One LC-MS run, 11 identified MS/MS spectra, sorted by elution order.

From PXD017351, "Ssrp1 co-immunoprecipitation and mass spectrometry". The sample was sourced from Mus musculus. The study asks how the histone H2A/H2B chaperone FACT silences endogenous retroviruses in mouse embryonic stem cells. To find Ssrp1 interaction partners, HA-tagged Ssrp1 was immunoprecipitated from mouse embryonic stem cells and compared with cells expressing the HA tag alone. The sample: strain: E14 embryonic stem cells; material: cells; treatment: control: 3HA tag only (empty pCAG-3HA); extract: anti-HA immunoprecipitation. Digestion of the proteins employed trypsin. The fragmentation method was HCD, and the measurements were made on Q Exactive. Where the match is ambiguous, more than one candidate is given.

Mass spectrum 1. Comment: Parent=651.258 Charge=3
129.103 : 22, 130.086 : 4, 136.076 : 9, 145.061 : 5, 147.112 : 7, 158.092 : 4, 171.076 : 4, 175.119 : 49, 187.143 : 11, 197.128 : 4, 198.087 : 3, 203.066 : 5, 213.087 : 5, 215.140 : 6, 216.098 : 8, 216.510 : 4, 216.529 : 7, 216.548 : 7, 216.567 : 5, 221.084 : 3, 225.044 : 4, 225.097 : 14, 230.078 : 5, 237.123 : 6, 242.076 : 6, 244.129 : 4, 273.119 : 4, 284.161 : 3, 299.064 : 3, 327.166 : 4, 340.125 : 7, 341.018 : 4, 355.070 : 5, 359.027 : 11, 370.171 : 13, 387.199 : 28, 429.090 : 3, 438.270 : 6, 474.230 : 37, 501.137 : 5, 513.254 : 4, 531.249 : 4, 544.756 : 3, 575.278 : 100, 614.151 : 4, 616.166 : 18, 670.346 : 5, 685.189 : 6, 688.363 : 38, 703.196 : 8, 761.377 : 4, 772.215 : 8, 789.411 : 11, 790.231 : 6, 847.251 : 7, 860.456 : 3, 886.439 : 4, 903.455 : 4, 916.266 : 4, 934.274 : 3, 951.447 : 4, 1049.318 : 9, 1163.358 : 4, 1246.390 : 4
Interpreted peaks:
- 575.278: y5
- 175.119: y1
- 688.363: y6
- 474.230: y4
- 387.199: y3
- 616.166: b5
- 225.097: b2
- 370.171: y3-NH3
- 187.143: int TL-CO
- 789.411: y7
- 1049.318: b10
- 772.215: b7-H2O
- 703.196: b6
- 216.098: int NT
- 340.125: b3
- 847.251: b8
- 215.140: int TL
- 685.189: b6-H2O
- 790.231: b7
- 203.066: int SD
- 501.137: b4
- 230.078: int DN
- 213.087: int PD
- 145.061: int SG
- 670.346: y6-H2O
- 158.092: y1-NH3
- 197.128: int TL-H2O
- 1163.358: b11
- 1246.390: b12-H2O
- 903.455: y8
- 273.119: y2-NH3
- 916.266: b9-H2O
- 934.274: b9
- 198.087: int NT-H2O
Suggested sequence: HSDC[+58.0055]DSSGSDNTLTSPDR
Posterior probability: 90%

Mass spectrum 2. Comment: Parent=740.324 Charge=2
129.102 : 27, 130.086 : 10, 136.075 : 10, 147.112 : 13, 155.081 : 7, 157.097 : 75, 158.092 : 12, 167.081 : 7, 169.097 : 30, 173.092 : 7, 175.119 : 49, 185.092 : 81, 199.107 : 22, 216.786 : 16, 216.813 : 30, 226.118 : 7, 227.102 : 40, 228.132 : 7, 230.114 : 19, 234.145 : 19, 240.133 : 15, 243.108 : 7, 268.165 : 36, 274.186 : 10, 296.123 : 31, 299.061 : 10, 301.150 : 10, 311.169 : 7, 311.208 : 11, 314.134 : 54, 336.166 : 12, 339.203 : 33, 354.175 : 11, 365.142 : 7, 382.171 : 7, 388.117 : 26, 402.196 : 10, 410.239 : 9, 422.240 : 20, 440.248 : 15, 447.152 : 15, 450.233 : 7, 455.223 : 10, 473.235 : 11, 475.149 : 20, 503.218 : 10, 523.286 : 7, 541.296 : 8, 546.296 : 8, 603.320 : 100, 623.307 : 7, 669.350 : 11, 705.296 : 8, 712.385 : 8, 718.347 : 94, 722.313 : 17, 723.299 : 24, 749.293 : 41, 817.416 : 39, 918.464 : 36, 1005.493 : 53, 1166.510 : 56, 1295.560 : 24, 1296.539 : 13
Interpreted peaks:
- 603.320: y6
- 718.347: y7
- 185.092: b2
- 157.097: a2
- 1166.510: y11
- 314.134: b3
- 1005.493: y10
- 175.119: y1
- 227.102: int PE
- 817.416: y8
- 918.464: y9
- 296.123: b3-H2O
- 388.117: int PEC[+58.0055]
- 1295.560: y12
- 199.107: int PE-CO
- 475.149: b4
- 447.152: a4
- 158.092: y1-NH3
- 274.186: y2
- 546.296: y5
- 167.081: b2-H2O
- 228.132: int QV
Suggested sequence: SPEC[+58.0055]STVDGGSQVR
Posterior probability: 90%

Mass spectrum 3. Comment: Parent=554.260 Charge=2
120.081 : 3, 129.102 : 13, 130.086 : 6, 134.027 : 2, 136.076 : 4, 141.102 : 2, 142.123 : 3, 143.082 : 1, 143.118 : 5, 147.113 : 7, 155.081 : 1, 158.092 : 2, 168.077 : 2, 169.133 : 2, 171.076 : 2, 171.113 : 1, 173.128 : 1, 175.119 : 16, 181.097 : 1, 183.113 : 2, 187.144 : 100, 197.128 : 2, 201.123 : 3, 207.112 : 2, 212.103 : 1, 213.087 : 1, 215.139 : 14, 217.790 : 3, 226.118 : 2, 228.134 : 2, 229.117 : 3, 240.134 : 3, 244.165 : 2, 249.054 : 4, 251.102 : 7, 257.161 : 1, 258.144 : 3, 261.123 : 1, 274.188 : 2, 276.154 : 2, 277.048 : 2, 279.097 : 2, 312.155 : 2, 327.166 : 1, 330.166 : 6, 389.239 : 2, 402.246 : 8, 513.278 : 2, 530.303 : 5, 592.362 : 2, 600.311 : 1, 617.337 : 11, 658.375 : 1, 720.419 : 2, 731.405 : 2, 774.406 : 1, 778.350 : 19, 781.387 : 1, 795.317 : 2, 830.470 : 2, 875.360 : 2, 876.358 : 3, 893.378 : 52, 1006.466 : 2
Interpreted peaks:
- 187.144: a2
- 893.378: y8
- 778.350: y7
- 175.119: y1
- 215.139: b2
- 617.337: y6
- 402.246: y4
- 330.166: b3
- 530.303: y5
- 143.118: int AV-CO
- 249.054: int C[+58.0055]S
- 201.123: int LD-CO
- 229.117: int LD
- 876.358: y8-NH3
- 197.128: b2-H2O
- 274.188: y2
- 158.092: y1-NH3
- 228.134: int GAV
- 277.048: int DC[+58.0055]
- 875.360: y8-H2O
- 513.278: y5-NH3
- 1006.466: y9
- 312.155: b3-H2O
- 171.113: int AV
- 600.311: y6-NH3
- 257.161: y2-NH3
Suggested sequence: TLDC[+58.0055]SQGAVR
Posterior probability: 90%

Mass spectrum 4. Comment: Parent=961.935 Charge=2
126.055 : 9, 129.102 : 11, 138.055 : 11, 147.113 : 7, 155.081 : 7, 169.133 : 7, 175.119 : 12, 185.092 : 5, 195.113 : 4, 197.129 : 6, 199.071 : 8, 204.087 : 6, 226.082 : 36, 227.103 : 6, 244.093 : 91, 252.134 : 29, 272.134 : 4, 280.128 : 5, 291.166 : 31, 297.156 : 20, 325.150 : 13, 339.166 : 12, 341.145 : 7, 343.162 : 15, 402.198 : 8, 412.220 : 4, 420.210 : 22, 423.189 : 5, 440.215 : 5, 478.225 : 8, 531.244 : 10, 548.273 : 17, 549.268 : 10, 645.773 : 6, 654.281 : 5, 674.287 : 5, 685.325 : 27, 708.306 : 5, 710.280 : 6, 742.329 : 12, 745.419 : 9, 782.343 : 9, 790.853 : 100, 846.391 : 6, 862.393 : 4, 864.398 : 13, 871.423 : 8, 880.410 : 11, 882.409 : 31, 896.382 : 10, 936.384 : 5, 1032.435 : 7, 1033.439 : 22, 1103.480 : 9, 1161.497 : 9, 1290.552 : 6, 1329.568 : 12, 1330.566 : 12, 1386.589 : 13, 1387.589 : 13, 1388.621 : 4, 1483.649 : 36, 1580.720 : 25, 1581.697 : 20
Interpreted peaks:
- 790.853: y15^2
- 244.093: b2
- 226.082: b2-H2O
- 1483.649: y14
- 291.166: y3
- 252.134: int PPG
- 685.325: y6
- 420.210: y4
- 548.273: y5
- 343.162: b3
- 1387.589: y13+i
- 325.150: b3-H2O
- 1386.589: y13
- 742.329: y14^2
- 1330.566: y12+i
- 1329.568: y12
- 129.102: y1-H2O
- 549.268: int PPGPEA
- 531.244: y5-NH3
- 1103.480: y10
- 782.343: y15-NH3^2
- 402.198: y4-H2O
- 871.423: y8
- 155.081: int PG
- 169.133: int VP-CO
- 147.113: y1
- 1032.435: y9
- 227.103: int PE
- 197.129: int VP
- 423.189: b4-NH3
- 440.215: b4
- 195.113: int PP
- 412.220: a4
Suggested sequence: ENVPPGPEAC[+58.0055]SVHQEGSK
Posterior probability: 90%

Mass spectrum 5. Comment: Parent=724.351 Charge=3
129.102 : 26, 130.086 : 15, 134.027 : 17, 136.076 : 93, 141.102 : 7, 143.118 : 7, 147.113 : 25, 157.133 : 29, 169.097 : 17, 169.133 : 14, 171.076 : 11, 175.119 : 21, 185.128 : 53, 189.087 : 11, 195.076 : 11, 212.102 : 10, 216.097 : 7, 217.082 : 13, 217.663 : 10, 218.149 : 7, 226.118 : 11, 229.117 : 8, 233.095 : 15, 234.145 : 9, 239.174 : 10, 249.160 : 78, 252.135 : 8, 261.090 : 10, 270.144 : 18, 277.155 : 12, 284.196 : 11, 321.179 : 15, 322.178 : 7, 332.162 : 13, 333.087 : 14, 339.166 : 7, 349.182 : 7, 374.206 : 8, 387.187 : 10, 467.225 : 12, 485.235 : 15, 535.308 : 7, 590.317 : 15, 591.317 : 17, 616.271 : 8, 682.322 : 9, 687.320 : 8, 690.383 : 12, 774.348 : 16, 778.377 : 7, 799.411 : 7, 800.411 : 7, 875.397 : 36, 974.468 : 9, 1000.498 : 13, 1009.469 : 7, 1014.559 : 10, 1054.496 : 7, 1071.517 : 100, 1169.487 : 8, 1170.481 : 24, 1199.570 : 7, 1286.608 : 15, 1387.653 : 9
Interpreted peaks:
- 1071.517: y10
- 185.128: b2
- 875.397: y8
- 157.133: a2
- 175.119: y1
- 270.144: int PAT
- 774.348: y7
- 1286.608: y12
- 485.235: int PATSQ
- 333.087: int C[+58.0055]GN
- 284.196: b3
- 1387.653: y13
- 974.468: y9
- 687.320: y6
- 252.135: int PAT-H2O
- 616.271: b6
- 778.377: y15^2
- 349.182: y3
- 1054.496: y10-NH3
- 1199.570: y11
Suggested sequence: LAVC[+58.0055]GNPATSQPVTSSNHSSR
Posterior probability: 90%

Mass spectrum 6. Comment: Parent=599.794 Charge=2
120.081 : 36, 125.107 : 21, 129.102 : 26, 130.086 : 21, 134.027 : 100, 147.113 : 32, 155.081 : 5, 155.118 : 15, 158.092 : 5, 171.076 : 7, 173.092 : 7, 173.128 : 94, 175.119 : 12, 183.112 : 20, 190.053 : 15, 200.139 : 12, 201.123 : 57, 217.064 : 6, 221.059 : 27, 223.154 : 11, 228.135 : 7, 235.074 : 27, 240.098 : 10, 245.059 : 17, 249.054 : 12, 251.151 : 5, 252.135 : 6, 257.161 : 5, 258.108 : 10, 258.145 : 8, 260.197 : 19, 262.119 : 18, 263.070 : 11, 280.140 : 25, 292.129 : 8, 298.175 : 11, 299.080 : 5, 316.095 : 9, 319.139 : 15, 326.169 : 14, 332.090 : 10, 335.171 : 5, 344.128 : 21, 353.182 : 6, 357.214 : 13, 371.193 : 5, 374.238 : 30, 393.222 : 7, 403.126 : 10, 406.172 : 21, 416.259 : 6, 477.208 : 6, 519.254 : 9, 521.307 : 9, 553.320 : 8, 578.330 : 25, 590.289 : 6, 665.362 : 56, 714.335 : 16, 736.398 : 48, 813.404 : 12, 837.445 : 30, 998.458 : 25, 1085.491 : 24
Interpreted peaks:
- 173.128: a2
- 201.123: b2
- 665.362: y6
- 736.398: y7
- 120.081: imm. F
- 147.113: y1
- 374.238: y3
- 837.445: y8
- 235.074: int C[+58.0055]T-CO
- 221.059: int SC[+58.0055]-CO
- 129.102: y1-H2O
- 998.458: y9
- 578.330: y5
- 1085.491: y10
- 344.128: b3-H2O
- 406.172: int SGFN
- 130.086: y1-NH3
- 183.112: b2-H2O
- 260.197: y2
- 262.119: int FN
- 245.059: int C[+58.0055]T-H2O
- 319.139: int GFN
- 357.214: y3-NH3
- 200.139: int NI-CO
- 249.054: int SC[+58.0055]
- 263.070: int C[+58.0055]T
- 521.307: y4
- 292.129: int SGF
- 173.092: int TA
- 228.135: int NI
- 155.081: int TA-H2O
Suggested sequence: LSC[+58.0055]TASGFNIK
Posterior probability: 90%

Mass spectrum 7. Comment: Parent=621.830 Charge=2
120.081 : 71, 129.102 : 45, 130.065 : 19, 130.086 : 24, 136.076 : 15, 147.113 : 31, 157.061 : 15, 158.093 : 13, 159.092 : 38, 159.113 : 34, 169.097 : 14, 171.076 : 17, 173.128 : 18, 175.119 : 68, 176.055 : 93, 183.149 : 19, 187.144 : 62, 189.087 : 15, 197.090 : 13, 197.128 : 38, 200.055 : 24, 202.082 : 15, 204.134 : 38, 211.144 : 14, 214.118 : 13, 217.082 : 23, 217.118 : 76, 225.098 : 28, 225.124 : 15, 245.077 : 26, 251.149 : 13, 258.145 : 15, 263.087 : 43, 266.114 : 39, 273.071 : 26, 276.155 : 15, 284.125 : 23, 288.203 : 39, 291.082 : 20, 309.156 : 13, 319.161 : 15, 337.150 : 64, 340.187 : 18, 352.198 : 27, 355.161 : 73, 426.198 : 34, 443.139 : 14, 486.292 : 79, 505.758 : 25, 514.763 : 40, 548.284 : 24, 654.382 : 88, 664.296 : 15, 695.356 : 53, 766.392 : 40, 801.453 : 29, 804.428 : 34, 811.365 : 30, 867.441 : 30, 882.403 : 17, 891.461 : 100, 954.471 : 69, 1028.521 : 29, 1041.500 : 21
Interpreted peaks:
- 891.461: y7
- 175.119: y1
- 187.144: a2
- 514.763: y8^2
- 288.203: y2
- 197.128: b2-H2O
- 804.428: y6
- 1028.521: y8
- 352.198: b3
- 505.758: y8-H2O^2
- 158.093: y1-NH3
Suggested sequence: TLHSC[+58.0055]LELLR
Posterior probability: 90%

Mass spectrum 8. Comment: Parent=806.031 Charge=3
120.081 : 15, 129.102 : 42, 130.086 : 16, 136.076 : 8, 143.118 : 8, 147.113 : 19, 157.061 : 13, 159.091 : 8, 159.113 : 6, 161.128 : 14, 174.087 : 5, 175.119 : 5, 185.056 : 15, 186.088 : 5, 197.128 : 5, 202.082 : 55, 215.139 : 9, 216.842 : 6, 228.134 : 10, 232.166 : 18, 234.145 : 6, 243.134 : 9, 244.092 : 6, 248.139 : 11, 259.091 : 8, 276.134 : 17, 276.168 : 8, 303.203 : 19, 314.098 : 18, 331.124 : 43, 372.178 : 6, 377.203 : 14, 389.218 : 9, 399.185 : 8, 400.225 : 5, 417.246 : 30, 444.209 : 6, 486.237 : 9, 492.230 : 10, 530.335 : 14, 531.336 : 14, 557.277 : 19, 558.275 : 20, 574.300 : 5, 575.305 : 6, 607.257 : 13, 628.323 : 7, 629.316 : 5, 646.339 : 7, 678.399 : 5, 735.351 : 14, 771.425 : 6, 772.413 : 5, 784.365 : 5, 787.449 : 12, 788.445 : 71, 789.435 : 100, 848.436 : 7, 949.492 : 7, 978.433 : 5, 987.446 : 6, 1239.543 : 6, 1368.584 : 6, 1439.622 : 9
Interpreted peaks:
- 202.082: b2
- 331.124: b3
- 129.102: y1-H2O
- 147.113: y1
- 314.098: b3-NH3
- 130.086: y1-NH3
- 185.056: b2-NH3
- 120.081: imm. F
- 377.203: y3
- 735.351: y6
- 607.257: y5
- 492.230: y4
- 1439.622: y12
- 949.492: y8
- 848.436: y7
- 1368.584: y11
- 444.209: b4
- 372.178: int ELE
- 1239.543: y10
- 174.087: a2
- 978.433: y16-NH3^2
- 784.365: y13^2
Suggested sequence: SNELEEFKAEC[+58.0055]ETLKDDTEK
Posterior probability: 90%

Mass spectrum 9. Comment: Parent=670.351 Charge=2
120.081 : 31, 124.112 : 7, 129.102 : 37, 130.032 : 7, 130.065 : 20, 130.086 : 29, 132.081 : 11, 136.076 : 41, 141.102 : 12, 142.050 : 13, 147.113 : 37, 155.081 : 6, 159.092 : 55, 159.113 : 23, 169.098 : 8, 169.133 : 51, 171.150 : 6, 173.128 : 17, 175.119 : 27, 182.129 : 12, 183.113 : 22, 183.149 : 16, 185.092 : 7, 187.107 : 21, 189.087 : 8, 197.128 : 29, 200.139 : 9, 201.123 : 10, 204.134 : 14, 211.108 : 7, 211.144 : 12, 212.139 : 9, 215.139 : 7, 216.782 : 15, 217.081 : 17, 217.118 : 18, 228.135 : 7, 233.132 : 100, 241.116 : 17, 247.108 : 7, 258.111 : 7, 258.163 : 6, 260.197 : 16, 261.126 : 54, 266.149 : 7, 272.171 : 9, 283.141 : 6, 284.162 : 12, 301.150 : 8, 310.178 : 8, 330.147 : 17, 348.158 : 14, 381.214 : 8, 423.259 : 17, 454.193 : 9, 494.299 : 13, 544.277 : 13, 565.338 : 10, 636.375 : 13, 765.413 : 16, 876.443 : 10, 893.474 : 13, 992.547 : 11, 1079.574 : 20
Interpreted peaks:
- 233.132: a2
- 261.126: b2
- 136.076: imm. Y
- 129.102: y1-H2O
- 147.113: y1
- 197.128: b2-CH4SO
- 130.086: y1-NH3
- 1079.574: y10
- 423.259: y3
- 330.147: b3-H2O
- 765.413: y7
- 260.197: y2
- 348.158: b3
- 893.474: y8
- 494.299: y4
- 636.375: y6
- 284.162: b3-CH4SO
- 992.547: y9
- 565.338: y5
- 876.443: y8-NH3
- 310.178: y6-NH3^2
Suggested sequence: M[+15.9949]LSVQEAAAYLK
Posterior probability: 99%

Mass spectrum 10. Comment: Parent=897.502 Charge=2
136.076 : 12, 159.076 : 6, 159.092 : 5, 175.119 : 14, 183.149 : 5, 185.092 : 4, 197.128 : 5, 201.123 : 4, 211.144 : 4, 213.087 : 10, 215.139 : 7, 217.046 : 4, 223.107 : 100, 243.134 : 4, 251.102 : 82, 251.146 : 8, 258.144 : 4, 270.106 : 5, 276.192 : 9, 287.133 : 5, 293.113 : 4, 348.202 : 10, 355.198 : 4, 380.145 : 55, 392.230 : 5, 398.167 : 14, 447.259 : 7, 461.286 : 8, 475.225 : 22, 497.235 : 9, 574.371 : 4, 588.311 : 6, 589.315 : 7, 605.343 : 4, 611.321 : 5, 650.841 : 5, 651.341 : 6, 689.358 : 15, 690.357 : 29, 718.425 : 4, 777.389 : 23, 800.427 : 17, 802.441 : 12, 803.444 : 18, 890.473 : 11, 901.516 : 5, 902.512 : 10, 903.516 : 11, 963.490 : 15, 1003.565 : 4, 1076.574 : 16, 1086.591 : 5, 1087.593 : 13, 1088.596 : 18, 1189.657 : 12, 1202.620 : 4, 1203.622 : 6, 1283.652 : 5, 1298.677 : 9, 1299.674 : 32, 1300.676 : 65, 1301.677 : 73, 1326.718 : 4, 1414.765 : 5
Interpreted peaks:
- 800.427: y7
- 1076.574: y9
- 963.490: y8
- 175.119: y1
- 136.076: imm. Y
- 1189.657: y10
- 159.076: b2
- 1326.718: y11
- 718.425: b7
- 605.343: b6
- 355.198: b4
- 258.144: b3
Suggested sequence: SAVPLHLIYPSVENVR
Posterior probability: 90%

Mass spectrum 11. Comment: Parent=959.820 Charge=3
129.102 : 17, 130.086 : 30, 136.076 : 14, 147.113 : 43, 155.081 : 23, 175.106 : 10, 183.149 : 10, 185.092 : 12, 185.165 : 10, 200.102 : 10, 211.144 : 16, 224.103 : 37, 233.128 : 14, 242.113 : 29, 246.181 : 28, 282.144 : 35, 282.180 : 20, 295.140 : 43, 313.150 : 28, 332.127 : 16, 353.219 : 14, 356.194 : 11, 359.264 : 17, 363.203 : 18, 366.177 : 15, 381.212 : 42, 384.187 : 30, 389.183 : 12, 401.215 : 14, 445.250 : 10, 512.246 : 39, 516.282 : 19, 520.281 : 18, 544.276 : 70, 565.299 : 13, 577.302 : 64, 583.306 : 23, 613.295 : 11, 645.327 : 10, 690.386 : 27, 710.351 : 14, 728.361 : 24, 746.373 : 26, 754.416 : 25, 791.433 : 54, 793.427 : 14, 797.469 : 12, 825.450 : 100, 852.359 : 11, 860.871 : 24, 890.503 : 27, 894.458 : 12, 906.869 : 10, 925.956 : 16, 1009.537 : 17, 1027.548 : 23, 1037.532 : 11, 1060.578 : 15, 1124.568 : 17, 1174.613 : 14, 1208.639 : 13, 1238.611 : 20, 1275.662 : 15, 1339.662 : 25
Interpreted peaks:
- 544.276: int PPSVY
- 577.302: y5
- 791.433: y7
- 147.113: y1
- 381.212: int PPSV
- 512.246: int PGSAAQ
- 224.103: int PGS-H2O
- 282.144: b3-H2O
- 130.086: y1-NH3
- 384.187: int PGSAA
- 242.113: int PGS
- 313.150: int APGS
- 246.181: y2
- 890.503: y8
- 690.386: y6
- 746.373: b7
- 1339.662: y12
- 728.361: b7-H2O
- 1027.548: b10
- 583.306: b6
- 155.081: int PG
- 1238.611: y11
- 282.180: int PLA
- 520.281: y4
- 1124.568: y10
- 359.264: y3
- 1009.537: b10-H2O
- 129.102: y1-H2O
- 925.956: y18^2
- 211.144: int PL
- 332.127: int LGC[+58.0055]
- 1060.578: y10-CH4SO
- 1275.662: y12-CH4SO
- 1174.613: y11-CH4SO
- 136.076: imm. Y
- 565.299: b6-H2O
- 185.092: b2-H2O
- 1037.532: y9
- 175.106: a2
- 200.102: int AQ
- 183.149: int PL-CO
Suggested sequence: TTPPSVYPLAPGSAAQTNSM[+15.9949]VTLGC[+58.0055]LVK
Posterior probability: 90%